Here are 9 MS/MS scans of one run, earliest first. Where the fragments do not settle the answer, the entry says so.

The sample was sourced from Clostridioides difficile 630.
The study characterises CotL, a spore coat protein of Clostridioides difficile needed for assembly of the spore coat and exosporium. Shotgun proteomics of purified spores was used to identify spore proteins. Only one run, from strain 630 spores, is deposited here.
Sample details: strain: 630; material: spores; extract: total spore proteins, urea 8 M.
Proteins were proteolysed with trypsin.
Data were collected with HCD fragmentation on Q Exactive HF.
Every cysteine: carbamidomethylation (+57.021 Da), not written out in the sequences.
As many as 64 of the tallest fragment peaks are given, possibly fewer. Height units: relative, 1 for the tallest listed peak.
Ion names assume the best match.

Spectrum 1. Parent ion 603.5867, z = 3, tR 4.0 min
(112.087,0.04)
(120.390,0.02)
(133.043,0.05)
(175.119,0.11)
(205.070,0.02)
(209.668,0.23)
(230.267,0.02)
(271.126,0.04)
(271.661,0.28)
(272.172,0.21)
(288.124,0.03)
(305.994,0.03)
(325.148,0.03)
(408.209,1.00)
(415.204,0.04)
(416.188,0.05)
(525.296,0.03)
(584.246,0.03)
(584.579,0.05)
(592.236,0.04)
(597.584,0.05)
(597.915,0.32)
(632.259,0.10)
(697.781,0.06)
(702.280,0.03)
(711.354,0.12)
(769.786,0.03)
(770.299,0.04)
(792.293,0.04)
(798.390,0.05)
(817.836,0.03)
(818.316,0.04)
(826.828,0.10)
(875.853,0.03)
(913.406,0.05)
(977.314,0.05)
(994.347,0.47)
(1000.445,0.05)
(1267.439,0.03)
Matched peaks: 175.119 -> y1; 272.172 -> y2; 271.661 -> y4++; 408.209 -> y7++; 697.781 -> y12++; 826.828 -> y15++; 415.204 -> b4; 288.124 -> b5++; 632.259 -> b6; 792.293 -> b7; 994.347 -> b9; 1267.439 -> b12; 711.354 -> y6-NH3; 798.390 -> y7-NH3; 913.406 -> y8-NH3; 1000.445 -> y9-NH3; 818.316 -> y15-NH3++; 977.314 -> b9-NH3; 597.584 -> prec-H2O+++; 597.915 -> prec-NH3+++; 112.087 -> R-NH3 immonium; 133.043 -> C(cam) immonium
Shortlist:
  RGSNCGCSDSGENRPR: 0.99
Error: -3.1 ppm | Bond coverage: 9 of 15

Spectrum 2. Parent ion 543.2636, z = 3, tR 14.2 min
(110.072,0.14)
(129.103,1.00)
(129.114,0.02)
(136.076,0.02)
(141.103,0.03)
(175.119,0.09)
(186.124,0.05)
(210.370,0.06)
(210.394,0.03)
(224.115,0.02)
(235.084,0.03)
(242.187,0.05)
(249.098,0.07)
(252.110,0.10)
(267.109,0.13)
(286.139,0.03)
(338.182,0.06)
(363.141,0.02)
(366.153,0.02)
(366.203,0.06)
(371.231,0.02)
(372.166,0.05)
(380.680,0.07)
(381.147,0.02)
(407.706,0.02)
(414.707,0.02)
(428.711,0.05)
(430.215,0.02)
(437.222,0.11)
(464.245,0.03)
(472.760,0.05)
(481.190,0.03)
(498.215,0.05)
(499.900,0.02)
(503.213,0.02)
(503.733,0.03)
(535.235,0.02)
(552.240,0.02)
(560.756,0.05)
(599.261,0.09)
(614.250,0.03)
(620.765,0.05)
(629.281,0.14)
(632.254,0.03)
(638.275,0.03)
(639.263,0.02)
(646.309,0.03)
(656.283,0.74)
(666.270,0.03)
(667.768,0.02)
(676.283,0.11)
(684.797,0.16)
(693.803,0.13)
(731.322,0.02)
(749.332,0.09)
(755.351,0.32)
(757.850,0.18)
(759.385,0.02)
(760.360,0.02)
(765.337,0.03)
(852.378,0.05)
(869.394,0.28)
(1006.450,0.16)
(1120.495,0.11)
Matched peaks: 175.119 -> y1; 338.182 -> y2; 498.215 -> y3; 599.261 -> y4; 656.283 -> y5; 755.351 -> y6; 869.394 -> y7; 1006.450 -> y8; 503.733 -> y8++; 1120.495 -> y9; 560.756 -> y9++; 629.281 -> y10++; 693.803 -> y11++; 757.850 -> y12++; 242.187 -> b2; 371.231 -> b3; 759.385 -> b6; 437.222 -> b7++; 481.190 -> y3-NH3; 638.275 -> y5-H2O; 552.240 -> y9-NH3++; 620.765 -> y10-NH3++; 684.797 -> y11-H2O++; 749.332 -> y12-NH3++; 428.711 -> b7-NH3++; 224.115 -> int(HN-CO); 249.098 -> int(EH-H2O); 252.110 -> int(HN); 267.109 -> int(EH); 366.153 -> int(NHN); 503.213 -> int(HNHN); 110.072 -> H immonium; 129.114 -> R immonium; 136.076 -> Y immonium
Shortlist:
  IKEHNHNVGTCYR: 0.99
Error: +0.3 ppm | Bond coverage: 12 of 12

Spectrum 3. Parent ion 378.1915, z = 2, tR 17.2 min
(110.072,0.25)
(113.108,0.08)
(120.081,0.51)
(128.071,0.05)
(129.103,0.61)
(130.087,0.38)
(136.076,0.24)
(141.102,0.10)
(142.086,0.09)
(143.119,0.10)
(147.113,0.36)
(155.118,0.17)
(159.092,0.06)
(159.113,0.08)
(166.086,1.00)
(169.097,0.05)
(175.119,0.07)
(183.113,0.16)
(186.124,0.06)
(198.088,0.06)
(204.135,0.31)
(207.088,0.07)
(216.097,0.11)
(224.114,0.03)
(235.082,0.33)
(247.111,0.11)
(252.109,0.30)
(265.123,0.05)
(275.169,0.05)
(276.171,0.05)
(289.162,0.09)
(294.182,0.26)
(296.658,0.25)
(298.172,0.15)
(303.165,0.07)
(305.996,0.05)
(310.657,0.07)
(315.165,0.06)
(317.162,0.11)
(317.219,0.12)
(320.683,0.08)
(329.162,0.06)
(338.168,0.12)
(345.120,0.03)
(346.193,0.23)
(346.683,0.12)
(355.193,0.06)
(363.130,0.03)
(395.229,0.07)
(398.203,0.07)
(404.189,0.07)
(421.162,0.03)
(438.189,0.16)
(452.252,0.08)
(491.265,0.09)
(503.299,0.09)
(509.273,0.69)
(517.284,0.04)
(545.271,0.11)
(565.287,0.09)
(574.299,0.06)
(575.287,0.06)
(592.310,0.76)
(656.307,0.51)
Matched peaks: 147.113 -> y1; 294.182 -> y2; 395.229 -> y3; 452.252 -> y4; 509.273 -> y5; 656.307 -> y6; 247.111 -> b2; 129.103 -> y1-H2O; 130.087 -> y1-NH3; 276.171 -> y2-H2O; 491.265 -> y5-H2O; 592.310 -> y6-CH4SO; 183.113 -> b2-CH4SO; 398.203 -> b5-CH4SO; 545.271 -> b6-CH4SO; 346.193 -> prec-CH4SO++; 198.088 -> int(GGT-H2O); 216.097 -> int(GGT); 120.081 -> F immonium
Shortlist:
  VM[Oxidation]GGTFK: 0.99
Error: +0.1 ppm | Bond coverage: 6 of 6

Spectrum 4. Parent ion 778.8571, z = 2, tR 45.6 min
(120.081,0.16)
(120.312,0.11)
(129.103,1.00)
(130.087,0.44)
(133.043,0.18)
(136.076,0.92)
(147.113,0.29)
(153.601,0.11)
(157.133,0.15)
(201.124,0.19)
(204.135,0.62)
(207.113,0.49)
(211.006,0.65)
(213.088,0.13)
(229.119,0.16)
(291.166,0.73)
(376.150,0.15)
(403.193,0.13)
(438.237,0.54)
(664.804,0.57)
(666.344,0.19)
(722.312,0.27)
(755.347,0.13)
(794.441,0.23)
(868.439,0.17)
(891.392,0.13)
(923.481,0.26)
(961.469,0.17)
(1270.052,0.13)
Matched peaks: 147.113 -> y1; 204.135 -> y2; 291.166 -> y3; 438.237 -> y4; 666.344 -> y6; 794.441 -> y7; 923.481 -> y8; 664.804 -> y11++; 722.312 -> y12++; 229.119 -> b2; 129.103 -> y1-H2O; 130.087 -> y1-NH3; 201.124 -> a2; 120.081 -> F immonium; 133.043 -> C(cam) immonium
Shortlist:
  IDCNMEKEVFSGK: 0.99
Error: -0.9 ppm | Bond coverage: 9 of 12

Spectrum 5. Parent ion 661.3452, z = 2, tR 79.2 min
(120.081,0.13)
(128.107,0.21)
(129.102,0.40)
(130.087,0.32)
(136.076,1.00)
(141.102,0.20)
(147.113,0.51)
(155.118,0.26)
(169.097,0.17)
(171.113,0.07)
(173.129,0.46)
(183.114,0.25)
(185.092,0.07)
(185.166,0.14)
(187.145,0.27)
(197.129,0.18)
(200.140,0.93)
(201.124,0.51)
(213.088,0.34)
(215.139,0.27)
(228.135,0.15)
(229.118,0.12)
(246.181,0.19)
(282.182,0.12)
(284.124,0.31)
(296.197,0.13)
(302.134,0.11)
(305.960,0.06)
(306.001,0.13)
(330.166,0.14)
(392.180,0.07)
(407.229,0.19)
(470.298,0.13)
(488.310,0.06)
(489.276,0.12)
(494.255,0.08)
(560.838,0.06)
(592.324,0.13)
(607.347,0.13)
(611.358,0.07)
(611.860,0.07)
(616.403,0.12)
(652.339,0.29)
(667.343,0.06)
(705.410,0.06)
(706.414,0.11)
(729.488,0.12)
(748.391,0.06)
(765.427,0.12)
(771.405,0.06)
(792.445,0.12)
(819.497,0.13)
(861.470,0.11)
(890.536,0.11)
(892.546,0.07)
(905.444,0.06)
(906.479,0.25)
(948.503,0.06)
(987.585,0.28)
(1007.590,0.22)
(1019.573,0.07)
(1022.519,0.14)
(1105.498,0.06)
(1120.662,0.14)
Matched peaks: none made
Shortlist: no confident match
A peptide near this m/z would explain some peaks: VTLDYIKDIIK (2+, m/z 660.89): 147.113 -> y1; 201.124 -> b2; 488.310 -> y4; 616.403 -> y5; 729.488 -> y6; 892.546 -> y7; 948.503 -> b8; 1120.662 -> y9

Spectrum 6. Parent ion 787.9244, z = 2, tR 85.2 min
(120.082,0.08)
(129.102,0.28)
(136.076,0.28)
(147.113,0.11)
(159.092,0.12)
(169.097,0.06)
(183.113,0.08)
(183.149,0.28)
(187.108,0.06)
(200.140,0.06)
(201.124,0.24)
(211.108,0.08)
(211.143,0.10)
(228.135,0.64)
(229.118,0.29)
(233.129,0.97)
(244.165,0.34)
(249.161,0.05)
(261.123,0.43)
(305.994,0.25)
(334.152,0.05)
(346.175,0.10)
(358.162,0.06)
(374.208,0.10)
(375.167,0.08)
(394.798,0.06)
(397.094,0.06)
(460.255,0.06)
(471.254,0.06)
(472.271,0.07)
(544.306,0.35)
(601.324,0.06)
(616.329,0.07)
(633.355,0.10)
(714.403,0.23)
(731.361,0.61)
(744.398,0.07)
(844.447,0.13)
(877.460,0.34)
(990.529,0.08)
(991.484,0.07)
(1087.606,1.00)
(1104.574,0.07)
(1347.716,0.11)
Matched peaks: 147.113 -> y1; 244.165 -> y2; 472.271 -> y4; 601.324 -> y5; 714.403 -> y6; 877.460 -> y7; 1087.606 -> y9; 544.306 -> y9++; 1347.716 -> y11; 228.135 -> b2; 129.102 -> y1-H2O; 211.108 -> b2-NH3; 200.140 -> a2; 183.149 -> int(PL-CO); 201.124 -> int(DI-CO); 211.143 -> int(PL); 229.118 -> int(DI); 233.129 -> int(PY-CO); 261.123 -> int(PY); 358.162 -> int(IED); 374.208 -> int(YPL); 375.167 -> int(NPY); 731.361 -> int(PLYIED); 136.076 -> Y immonium
Shortlist:
  INPYPLYIEDIPK: 0.99
Error: -3.1 ppm | Bond coverage: 8 of 12

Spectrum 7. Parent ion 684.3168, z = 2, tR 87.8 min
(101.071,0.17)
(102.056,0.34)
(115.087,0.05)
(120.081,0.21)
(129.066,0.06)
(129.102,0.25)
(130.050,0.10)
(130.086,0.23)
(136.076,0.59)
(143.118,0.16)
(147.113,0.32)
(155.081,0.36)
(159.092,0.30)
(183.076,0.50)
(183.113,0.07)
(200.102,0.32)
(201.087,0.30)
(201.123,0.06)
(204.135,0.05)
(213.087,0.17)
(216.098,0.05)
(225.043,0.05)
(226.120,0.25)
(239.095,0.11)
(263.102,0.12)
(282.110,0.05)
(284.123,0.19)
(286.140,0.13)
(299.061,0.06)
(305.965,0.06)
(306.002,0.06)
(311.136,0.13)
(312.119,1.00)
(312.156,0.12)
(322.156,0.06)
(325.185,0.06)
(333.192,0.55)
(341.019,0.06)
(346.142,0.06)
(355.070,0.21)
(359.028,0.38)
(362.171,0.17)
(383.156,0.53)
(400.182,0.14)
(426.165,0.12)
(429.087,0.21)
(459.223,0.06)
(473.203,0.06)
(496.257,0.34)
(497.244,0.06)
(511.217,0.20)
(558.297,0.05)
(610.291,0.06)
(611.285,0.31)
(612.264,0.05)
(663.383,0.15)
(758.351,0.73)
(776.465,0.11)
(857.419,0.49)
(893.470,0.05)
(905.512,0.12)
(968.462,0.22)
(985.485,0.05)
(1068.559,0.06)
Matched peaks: 147.113 -> y1; 333.192 -> y2; 496.257 -> y3; 611.285 -> y4; 758.351 -> y5; 857.419 -> y6; 985.485 -> y7; 183.076 -> b2; 312.119 -> b3; 383.156 -> b4; 511.217 -> b5; 610.291 -> b6; 129.102 -> y1-H2O; 130.086 -> y1-NH3; 968.462 -> y7-NH3; 155.081 -> a2; 284.123 -> a3; 200.102 -> int(AQ); 201.087 -> int(AE); 263.102 -> int(FD); 362.171 -> int(VFD); 400.182 -> int(AEAQ); 426.165 -> int(FDY); 101.071 -> Q immonium; 102.056 -> E immonium; 120.081 -> F immonium; 136.076 -> Y immonium; 159.092 -> W immonium
Shortlist:
  [Gln->pyro-Glu]-QAEAQVFDYWK: 0.99
Error: -0.2 ppm | Bond coverage: 9 of 10

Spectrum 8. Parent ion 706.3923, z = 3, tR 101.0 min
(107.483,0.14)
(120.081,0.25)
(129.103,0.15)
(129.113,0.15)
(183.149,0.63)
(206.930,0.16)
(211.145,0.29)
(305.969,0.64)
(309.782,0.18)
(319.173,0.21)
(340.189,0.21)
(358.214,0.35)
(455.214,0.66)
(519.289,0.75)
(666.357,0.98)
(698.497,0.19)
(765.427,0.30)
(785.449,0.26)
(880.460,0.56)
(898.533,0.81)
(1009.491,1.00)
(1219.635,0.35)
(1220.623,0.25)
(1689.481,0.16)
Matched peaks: none made
Shortlist: not identified

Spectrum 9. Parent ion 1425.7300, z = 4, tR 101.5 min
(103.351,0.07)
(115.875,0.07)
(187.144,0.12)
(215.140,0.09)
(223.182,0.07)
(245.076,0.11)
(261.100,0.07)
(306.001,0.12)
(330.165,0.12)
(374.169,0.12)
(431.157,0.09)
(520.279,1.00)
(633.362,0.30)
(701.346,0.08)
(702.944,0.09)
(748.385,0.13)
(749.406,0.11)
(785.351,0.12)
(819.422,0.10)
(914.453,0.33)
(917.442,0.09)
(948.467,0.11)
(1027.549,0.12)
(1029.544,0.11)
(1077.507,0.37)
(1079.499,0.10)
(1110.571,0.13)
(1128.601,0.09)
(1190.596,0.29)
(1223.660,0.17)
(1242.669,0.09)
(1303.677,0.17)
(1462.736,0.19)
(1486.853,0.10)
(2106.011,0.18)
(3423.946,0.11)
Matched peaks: none made
Shortlist: no peptide assigned